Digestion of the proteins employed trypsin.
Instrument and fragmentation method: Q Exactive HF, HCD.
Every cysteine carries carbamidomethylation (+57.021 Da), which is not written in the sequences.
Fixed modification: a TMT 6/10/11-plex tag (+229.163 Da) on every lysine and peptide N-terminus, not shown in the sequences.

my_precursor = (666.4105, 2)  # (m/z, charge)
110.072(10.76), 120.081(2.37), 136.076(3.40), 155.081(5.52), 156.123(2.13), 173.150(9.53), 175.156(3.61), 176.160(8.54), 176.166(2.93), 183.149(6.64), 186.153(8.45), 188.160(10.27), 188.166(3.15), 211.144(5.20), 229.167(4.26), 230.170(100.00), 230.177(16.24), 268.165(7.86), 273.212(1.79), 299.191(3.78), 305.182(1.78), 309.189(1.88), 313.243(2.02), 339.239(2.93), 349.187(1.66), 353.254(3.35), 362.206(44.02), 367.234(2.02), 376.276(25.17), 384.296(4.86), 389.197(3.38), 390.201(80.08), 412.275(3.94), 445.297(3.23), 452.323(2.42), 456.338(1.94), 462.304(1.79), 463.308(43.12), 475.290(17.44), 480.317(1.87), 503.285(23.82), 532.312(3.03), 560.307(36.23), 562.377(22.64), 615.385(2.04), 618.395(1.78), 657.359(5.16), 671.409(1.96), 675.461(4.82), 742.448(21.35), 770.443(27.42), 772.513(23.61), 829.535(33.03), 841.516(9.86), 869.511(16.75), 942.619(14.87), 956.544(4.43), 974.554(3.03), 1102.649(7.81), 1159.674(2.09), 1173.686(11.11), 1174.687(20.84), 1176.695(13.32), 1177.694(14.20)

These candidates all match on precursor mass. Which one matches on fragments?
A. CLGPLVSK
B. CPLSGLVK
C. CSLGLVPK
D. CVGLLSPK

Select A (CLGPLVSK).

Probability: 99%
Assignments: GP internal (155.081); PL-CO internal (183.149); PL internal (211.144); whole tag (230.170); LGP internal (268.165); a1 (362.206); GPLV internal (367.234); y1 (376.276); b1 (390.201); y2-H2O (445.297); y2 (463.308); a2 (475.290); b2 (503.285); a3 (532.312); b3 (560.307); y3 (562.377); b4 (657.359); y4 (675.461); a5 (742.448); b5 (770.443); y5 (772.513); y6 (829.535); a6 (841.516); b6 (869.511); y7 (942.619); b7 (956.544)